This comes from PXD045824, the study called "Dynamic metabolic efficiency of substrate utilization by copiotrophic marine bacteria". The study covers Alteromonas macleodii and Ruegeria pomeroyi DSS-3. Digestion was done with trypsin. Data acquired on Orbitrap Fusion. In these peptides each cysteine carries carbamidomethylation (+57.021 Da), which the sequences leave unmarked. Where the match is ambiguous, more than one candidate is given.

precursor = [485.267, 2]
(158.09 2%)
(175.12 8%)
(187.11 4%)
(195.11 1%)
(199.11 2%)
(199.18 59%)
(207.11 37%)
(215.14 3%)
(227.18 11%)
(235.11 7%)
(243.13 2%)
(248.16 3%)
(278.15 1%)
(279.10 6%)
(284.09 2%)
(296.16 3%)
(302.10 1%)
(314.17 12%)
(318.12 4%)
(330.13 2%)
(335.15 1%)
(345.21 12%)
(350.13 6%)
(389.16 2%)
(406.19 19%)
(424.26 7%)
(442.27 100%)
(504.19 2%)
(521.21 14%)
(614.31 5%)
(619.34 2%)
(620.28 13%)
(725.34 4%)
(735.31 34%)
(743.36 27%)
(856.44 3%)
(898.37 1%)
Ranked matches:
#1 LIEGDPPTK, 0.99
Mods: none | Molecular formula: C43H72N10O15 | Share of listed intensity explained: 58% | Bonds covered: 6 of 8 | From protein: 3-oxo-tetronate 4-phosphate decarboxylase (fucA, Q5LQD0) | Location: 65-73 | Observed mass: 968.519 Da | Order taken from the database: G4-D5, T8-K9
Interpreted peaks:
248.16	y2
345.21	y3
442.27	y4
614.31	y6
743.36	y7
856.44	y8
227.18	b2
424.26	y4-H2O
725.34	y7-H2O
199.18	a2
195.11	int(PP)
199.11	int(PT)
215.14	int(IE-CO)
243.13	int(IE)
278.15	int(PPT-H2O)
284.09	int(EGD-H2O)
296.16	int(PPT)
302.10	int(EGD)